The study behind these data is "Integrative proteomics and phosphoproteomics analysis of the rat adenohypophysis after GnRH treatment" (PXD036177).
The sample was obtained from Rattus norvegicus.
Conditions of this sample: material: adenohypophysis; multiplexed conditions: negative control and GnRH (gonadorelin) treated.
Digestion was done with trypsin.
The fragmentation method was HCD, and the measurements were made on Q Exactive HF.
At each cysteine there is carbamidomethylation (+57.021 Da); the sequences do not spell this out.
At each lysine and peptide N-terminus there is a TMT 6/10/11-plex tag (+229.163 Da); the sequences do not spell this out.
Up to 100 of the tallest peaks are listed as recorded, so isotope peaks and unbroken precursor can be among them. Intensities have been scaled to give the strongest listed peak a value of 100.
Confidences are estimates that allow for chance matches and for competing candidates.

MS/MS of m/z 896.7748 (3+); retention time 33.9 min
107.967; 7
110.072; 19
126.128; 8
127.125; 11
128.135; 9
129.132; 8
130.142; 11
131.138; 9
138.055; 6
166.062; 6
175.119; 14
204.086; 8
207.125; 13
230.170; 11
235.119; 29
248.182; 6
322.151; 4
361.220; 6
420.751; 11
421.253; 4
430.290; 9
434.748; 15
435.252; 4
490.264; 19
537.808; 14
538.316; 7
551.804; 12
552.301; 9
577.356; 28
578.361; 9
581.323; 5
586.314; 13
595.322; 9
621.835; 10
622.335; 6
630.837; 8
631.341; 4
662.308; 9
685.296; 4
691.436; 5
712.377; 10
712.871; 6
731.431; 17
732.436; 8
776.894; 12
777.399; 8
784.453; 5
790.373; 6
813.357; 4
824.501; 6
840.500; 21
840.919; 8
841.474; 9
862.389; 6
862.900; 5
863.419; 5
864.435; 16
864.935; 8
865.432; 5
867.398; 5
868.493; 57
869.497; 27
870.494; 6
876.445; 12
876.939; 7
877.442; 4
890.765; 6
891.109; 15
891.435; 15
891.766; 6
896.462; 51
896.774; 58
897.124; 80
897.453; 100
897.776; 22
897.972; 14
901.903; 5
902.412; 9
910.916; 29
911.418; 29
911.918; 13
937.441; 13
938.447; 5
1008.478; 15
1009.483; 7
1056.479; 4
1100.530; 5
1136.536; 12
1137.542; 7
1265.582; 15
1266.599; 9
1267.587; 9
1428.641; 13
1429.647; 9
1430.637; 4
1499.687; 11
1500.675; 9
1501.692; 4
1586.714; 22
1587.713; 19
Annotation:
- y1+, 175.119
- y3+, 361.220
- y4+, 490.264
- y6+, 662.308
- y7+, 790.373
- y8+, 937.441
- y9+, 1008.478
- y10+, 1136.536
- y11+, 1265.582
- y12+, 1428.641
- y13+, 1499.687
- y14+, 1586.714
- y15++, 862.389
- y16++, 910.916
- y19++, 1056.479
- b2+, 430.290
- b3+, 577.356
- b5+, 731.431
- b6+, 868.493
- b6++, 434.748
- b8++, 551.804
- b9++, 595.322
- b10++, 630.837
- b11++, 712.377
- b12++, 776.894
- b13++, 840.919
- b14++, 876.445
- y16-H2O++, 901.903
- y16-NH3++, 902.412
- b9-H2O++, 586.314
- b10-H2O++, 621.835
- a6+, 840.500
- p-H2O+++, 890.765
- p+++, 896.774
- internal HP-CO, 207.125
- internal HP, 235.119
- internal PHS, 322.151
- internal PHSAYE, 685.296
- immonium H, 110.072
- cleaved tag, 230.170
- reporter, 126.128
- reporter, 127.125
- reporter, 128.135
- reporter, 129.132
- reporter, 130.142
- reporter, 131.138
- b6++ M+1, 435.252
- b8++ M+1, 552.301
- b3+ M+1, 578.361
- b10-H2O++ M+1, 622.335
- b10++ M+1, 631.341
- b5+ M+1, 732.436
- b12++ M+1, 777.399
- b6+ M+1, 869.497
- b6+ M+2, 870.494
- b14++ M+1, 876.939
- b14++ M+2, 877.442
- y16++ M+1, 911.418
- y16++ M+2, 911.918
- y8+ M+1, 938.447
- y9+ M+1, 1009.483
- y10+ M+1, 1137.542
- y12+ M+1, 1429.647
- y14+ M+1, 1587.713
Possible sequences:
* SLFPGHPHSAYEQAFQGDESVR, near certain
Bonds covered: 17 of 21
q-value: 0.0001
Source protein: Prolow-density lipoprotein receptor-related protein 1 (Lrp1, G3V928)